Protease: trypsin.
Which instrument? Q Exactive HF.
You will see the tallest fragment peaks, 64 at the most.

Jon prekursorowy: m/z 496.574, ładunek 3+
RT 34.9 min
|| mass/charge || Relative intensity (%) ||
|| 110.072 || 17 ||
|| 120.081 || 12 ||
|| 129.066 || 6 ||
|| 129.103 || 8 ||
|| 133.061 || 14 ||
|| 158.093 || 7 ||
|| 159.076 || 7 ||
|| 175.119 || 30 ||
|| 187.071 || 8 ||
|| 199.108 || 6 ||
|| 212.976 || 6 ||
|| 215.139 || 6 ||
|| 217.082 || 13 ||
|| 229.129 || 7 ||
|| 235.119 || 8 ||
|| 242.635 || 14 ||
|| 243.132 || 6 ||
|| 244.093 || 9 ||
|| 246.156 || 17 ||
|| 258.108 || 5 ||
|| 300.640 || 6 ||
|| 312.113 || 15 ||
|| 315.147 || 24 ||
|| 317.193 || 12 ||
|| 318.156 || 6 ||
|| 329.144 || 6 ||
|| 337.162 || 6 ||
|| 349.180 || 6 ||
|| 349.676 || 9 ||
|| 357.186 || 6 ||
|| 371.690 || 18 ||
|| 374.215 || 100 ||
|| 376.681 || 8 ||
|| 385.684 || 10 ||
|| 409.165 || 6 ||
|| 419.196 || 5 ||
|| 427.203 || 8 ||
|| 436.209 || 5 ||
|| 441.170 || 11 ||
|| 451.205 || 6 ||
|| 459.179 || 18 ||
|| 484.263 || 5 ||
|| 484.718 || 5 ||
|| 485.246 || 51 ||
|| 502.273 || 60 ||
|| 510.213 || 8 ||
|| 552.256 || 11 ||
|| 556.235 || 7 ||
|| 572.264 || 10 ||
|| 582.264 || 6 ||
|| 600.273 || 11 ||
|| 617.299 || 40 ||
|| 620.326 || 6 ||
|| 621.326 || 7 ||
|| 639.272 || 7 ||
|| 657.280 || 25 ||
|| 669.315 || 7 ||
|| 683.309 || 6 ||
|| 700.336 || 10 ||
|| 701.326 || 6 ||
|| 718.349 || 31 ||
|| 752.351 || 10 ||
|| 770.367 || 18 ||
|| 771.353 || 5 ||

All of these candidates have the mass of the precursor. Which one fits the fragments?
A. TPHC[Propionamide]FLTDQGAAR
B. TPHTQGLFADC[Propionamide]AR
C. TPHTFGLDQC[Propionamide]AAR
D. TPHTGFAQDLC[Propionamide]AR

Which one? A, TPHC[Propionamide]FLTDQGAAR. In terms of matched b and y ions, the counts are 14 for A, 3 for B, 4 for C and 3 for D.

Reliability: very high
Fragment assignments:
y1 175.119
y2 246.156
y3 317.193
y4 374.215
y5 502.273
y6 617.299
y7 718.349
b2 199.108
b4 510.213
b5 657.280
b5(2+) 329.144
b6 770.367
b6(2+) 385.684
b7(2+) 436.209
y1-NH3 158.093
y2-NH3 229.129
y4-NH3 357.186
y5-NH3 485.246
y6-NH3 600.273
y6-NH3(2+) 300.640
y7-H2O 700.336
y7-NH3 701.326
b3-H2O 318.156
b5-H2O 639.272
b6-H2O 752.351
b6-H2O(2+) 376.681
b7-H2O(2+) 427.203
b8-H2O(2+) 484.718
GA internal 129.066
LT internal 215.139
TD internal 217.082
PH internal 235.119
DQ internal 244.093
HC[Propionamide] internal 312.113
PHC[Propionamide] internal 409.165
HC[Propionamide]F internal 459.179
PHC[Propionamide]F internal 556.235
HC[Propionamide]FL internal 572.264
PHC[Propionamide]FL internal 669.315
immonium H 110.072
immonium F 120.081